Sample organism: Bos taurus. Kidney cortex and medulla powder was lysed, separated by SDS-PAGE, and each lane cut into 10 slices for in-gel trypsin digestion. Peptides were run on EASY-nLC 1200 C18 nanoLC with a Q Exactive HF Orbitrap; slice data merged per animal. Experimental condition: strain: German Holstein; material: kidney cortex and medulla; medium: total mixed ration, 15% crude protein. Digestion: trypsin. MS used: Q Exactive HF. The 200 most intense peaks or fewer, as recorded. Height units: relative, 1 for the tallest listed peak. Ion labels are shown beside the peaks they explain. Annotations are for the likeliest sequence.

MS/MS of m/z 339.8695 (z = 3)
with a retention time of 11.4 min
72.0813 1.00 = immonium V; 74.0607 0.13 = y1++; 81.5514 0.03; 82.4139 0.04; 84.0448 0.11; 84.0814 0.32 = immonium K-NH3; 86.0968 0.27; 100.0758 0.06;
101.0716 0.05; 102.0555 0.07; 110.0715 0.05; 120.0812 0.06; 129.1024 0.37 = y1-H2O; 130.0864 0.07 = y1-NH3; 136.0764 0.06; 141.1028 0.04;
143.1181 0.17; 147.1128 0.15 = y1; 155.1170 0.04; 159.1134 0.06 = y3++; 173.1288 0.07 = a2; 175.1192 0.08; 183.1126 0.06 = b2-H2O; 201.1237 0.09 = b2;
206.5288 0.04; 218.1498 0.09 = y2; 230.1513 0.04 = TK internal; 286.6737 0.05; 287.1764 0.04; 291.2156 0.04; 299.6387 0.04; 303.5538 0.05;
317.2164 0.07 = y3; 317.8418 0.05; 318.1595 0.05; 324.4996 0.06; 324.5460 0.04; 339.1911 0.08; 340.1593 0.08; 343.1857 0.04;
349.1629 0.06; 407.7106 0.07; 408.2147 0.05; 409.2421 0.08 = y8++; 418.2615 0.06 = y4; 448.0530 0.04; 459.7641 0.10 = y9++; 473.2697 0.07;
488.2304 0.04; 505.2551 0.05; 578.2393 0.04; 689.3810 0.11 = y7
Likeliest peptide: VTKDGVTVAK (confident, 99%)
Mods: none
Theoretical neutral mass: 1016.5866 Da
Mass error: +0.1 ppm
Matched intensity: 56%
Bond coverage: 7 of 9
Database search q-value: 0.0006
Protein: 60 kDa heat shock protein, mitochondrial (HSPD1, P31081)
Position in protein: 73-82
Precursor neutral mass: 1016.587 Da
Residues the ladder does not order: D4-V6